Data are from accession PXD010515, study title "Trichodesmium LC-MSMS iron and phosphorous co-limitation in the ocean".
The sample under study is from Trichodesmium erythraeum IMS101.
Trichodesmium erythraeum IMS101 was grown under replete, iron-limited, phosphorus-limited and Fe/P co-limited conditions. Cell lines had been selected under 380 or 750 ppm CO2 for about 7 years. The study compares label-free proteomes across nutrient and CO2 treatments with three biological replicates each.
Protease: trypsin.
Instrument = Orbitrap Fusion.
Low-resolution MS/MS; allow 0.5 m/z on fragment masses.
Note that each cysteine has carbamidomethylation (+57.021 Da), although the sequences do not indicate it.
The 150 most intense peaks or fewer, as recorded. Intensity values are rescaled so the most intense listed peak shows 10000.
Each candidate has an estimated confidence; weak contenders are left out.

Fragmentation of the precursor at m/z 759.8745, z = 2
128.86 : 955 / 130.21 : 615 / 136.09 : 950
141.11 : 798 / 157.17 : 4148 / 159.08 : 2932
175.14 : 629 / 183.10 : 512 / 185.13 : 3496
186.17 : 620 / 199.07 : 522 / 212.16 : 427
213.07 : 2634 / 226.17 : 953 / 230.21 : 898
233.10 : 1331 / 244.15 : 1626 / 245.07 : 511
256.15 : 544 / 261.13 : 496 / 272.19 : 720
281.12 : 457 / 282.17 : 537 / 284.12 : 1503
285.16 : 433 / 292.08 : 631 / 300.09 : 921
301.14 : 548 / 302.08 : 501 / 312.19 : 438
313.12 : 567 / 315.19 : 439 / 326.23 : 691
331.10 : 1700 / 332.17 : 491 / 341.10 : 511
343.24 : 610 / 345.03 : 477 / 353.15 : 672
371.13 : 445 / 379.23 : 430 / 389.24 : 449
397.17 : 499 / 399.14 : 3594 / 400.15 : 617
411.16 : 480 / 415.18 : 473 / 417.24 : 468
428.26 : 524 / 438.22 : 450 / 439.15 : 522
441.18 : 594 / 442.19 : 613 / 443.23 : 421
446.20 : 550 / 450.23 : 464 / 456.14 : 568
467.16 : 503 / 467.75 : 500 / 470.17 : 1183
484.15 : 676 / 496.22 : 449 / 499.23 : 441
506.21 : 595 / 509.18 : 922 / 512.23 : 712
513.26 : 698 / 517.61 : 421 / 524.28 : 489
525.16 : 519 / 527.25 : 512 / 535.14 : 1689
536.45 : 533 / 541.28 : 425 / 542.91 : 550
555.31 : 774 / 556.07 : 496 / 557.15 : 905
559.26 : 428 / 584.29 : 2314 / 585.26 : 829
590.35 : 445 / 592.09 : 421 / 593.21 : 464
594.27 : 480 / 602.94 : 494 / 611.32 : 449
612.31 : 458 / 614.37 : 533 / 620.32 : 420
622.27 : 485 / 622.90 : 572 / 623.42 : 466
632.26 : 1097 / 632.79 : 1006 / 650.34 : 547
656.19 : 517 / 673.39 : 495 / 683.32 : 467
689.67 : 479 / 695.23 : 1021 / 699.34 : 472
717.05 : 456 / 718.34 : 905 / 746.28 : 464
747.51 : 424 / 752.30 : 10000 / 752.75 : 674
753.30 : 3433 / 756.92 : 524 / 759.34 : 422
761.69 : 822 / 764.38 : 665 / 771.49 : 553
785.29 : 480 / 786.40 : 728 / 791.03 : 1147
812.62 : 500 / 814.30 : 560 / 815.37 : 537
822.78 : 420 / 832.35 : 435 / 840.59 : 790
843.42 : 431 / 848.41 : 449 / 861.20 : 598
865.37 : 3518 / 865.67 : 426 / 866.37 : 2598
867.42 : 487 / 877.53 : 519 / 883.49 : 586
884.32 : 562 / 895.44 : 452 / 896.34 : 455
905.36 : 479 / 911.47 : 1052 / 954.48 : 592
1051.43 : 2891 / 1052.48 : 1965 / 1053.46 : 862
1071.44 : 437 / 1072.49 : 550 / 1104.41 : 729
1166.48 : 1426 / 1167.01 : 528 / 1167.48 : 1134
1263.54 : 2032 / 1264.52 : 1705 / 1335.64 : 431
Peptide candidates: {"AIAPDWIGCGFSPK": "99%"}
Elemental formula: C70H103N17O19S | Precursor error: +0.5 ppm | Matched intensity: 33% | Backbone bonds with an ion: 10 of 13 | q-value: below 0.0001 | Taxon: Trichodesmium erythraeum | Measured neutral mass: 1517.734 Da | Order not shown by the fragments: A1-I2, G10-F11, P13-K14
Fragment matches:
a2	157.17
Imm-W	159.08
b2	185.13
y2-H2O	226.17
y2	244.15
b3	256.15
y3-H2O	313.12
y3	331.10
b4	353.15
b5-H2O	450.23
y5	535.14
y11(2+)	632.26
y6	695.23
y7	752.30
y8	865.37
y9	1051.43
y9+i	1052.48
y10	1166.48
y11	1263.54
y11+i	1264.52